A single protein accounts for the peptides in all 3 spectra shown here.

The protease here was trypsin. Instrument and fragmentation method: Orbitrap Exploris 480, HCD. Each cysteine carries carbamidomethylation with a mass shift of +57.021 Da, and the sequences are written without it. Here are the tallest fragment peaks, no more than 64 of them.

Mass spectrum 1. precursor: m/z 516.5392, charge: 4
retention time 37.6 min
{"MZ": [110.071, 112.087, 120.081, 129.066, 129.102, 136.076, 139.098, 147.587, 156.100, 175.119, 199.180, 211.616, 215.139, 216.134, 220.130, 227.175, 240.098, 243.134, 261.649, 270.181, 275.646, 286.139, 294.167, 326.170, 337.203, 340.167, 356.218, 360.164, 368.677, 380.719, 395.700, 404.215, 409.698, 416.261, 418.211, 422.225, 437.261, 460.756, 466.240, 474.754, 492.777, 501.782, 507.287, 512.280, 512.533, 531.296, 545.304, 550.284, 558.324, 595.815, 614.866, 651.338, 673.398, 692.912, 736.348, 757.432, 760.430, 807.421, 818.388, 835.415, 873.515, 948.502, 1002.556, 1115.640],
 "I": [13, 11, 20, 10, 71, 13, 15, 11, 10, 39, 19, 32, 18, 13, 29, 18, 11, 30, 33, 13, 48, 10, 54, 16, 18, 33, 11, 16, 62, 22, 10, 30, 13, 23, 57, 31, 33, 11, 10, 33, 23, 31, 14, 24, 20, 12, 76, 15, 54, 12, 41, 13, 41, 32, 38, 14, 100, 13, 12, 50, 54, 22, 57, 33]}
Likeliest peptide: RHQQEGVILELSKEQIR
Confidence: 99%
Close rivals: -
Annotated peaks: 110.071 (immonium H); 112.087 (immonium R-NH3); 147.587 (b2++); 175.119 (y1); 199.180 (IL-CO internal); 211.616 (b3++); 215.139 (LE-CO internal); 216.134 (SK internal); 227.175 (IL internal); 243.134 (LE internal); 270.181 (GVI internal); 275.646 (b4++); 286.139 (EGV internal); 294.167 (b2); 337.203 (y5++); 340.167 (b5++); 356.218 (ILE internal); 360.164 (b6-NH3++); 368.677 (b6++); 380.719 (y6++); 404.215 (b3-H2O); 409.698 (b7-NH3++); 416.261 (y3); 418.211 (b7++); 422.225 (b3); 437.261 (y7++); 466.240 (b8-NH3++); 474.754 (b8++); 492.777 (y8-H2O++); 501.782 (y8++); 512.280 (prec-NH3++++); 512.533 (prec-NH3++++ M+1); 531.296 (b9++); 545.304 (y4); 550.284 (b4); 558.324 (y9++); 595.815 (b10++); 614.866 (y10++); 673.398 (y5); 692.912 (y12++); 736.348 (b6); 757.432 (y13++); 760.430 (y6); 807.421 (a7); 818.388 (b7-NH3); 835.415 (b7); 873.515 (y7); 948.502 (b8); 1002.556 (y8); 1115.640 (y9)

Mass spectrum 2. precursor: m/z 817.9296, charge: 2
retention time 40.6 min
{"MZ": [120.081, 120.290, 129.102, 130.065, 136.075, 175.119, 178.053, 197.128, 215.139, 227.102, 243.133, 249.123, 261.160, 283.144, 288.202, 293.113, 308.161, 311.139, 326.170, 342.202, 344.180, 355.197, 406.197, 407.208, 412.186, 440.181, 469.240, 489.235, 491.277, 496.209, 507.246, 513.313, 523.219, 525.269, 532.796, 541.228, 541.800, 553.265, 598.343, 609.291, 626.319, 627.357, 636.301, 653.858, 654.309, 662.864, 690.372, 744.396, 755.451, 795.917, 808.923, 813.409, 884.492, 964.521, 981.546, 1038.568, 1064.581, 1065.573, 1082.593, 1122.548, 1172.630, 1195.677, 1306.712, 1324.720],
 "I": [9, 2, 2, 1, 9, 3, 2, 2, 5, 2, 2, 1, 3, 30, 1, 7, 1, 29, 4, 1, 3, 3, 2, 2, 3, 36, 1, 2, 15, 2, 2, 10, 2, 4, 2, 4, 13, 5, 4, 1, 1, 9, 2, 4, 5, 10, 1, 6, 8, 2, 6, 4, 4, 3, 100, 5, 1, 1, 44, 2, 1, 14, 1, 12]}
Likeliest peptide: FYEITPEKNPQLR
Confidence: 99%
Close rivals: -
Annotated peaks: 120.081 (immonium F); 136.075 (immonium Y); 175.119 (y1); 197.128 (IT-H2O internal); 215.139 (IT internal); 227.102 (PE internal); 243.133 (EI internal); 283.144 (a2); 288.202 (y2); 293.113 (YE internal); 311.139 (b2); 326.170 (EIT-H2O internal); 344.180 (EIT internal); 355.197 (PEK internal); 406.197 (YEI internal); 412.186 (a3); 440.181 (b3); 469.240 (PEKN internal); 491.277 (y8++); 507.246 (YEIT internal); 513.313 (y4); 525.269 (a4); 532.796 (y9-H2O++); 541.800 (y9++); 553.265 (b4); 598.343 (y10++); 626.319 (a5); 627.357 (y5); 636.301 (b5-H2O); 653.858 (y11-H2O++); 654.309 (b5); 662.864 (y11++); 744.396 (y12++); 755.451 (y6); 808.923 (prec-H2O++); 884.492 (y7); 964.521 (y8-NH3); 981.546 (y8); 1064.581 (y9-H2O); 1065.573 (y9-NH3); 1082.593 (y9); 1122.548 (b9); 1195.677 (y10); 1306.712 (y11-H2O); 1324.720 (y11)

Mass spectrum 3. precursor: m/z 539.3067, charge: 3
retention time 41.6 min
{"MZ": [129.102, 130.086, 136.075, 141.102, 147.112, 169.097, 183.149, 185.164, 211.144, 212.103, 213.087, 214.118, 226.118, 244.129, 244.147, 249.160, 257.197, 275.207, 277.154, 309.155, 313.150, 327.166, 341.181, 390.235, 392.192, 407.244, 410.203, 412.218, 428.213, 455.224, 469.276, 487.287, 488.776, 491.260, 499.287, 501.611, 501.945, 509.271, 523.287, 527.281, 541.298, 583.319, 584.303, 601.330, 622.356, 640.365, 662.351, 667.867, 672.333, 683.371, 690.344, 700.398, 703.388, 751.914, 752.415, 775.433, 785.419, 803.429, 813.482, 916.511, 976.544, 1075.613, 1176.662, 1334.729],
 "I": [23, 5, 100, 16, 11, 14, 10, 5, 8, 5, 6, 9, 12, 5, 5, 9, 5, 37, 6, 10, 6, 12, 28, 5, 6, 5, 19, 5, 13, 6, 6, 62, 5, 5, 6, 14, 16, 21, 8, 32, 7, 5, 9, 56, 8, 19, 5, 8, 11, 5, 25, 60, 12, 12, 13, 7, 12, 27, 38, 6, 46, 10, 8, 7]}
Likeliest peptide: IPAGTTVYLVNPDKK
Confidence: 99%
Close rivals: -
Annotated peaks: 129.102 (y1-H2O); 130.086 (y1-NH3); 136.075 (immonium Y); 141.102 (PA-CO internal); 147.112 (y1); 169.097 (PA internal); 183.149 (a2); 211.144 (b2); 212.103 (NP internal); 213.087 (PD internal); 214.118 (VN internal); 226.118 (PAG internal); 244.129 (DK internal); 244.147 (y4++); 249.160 (YL-CO internal); 257.197 (y2-H2O); 275.207 (y2); 277.154 (YL internal); 327.166 (PAGT internal); 341.181 (PDK internal); 390.235 (y3); 407.244 (y7++); 428.213 (PAGTT internal); 455.224 (NPDK internal); 469.276 (y4-H2O); 487.287 (y4); 488.776 (y8++); 501.611 (y14+++); 501.945 (y14+++ M+1); 523.287 (b6-H2O); 527.281 (PAGTTV internal); 541.298 (b6); 583.319 (y5-H2O); 584.303 (y5-NH3); 601.330 (y5); 622.356 (b7-H2O); 640.365 (b7); 667.867 (y12++); 683.371 (y6-NH3); 700.398 (y6); 703.388 (y13++); 751.914 (y14++); 752.415 (y14++ M+1); 775.433 (a8); 785.419 (b8-H2O); 803.429 (b8); 813.482 (y7); 916.511 (b9); 976.544 (y8); 1075.613 (y9); 1176.662 (y10); 1334.729 (y12)

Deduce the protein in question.
Cupin type-1 domain-containing protein (GLYMA_10G246500, A0A0R0HYM3, Glycine max).

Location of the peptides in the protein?
IPAGTTVYLVNPDKK (284-298), RHQQEGVILELSKEQIR (361-377), FYEITPEKNPQLR (413-425).

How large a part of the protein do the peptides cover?
covered=45; length=596 residues; coverage=8%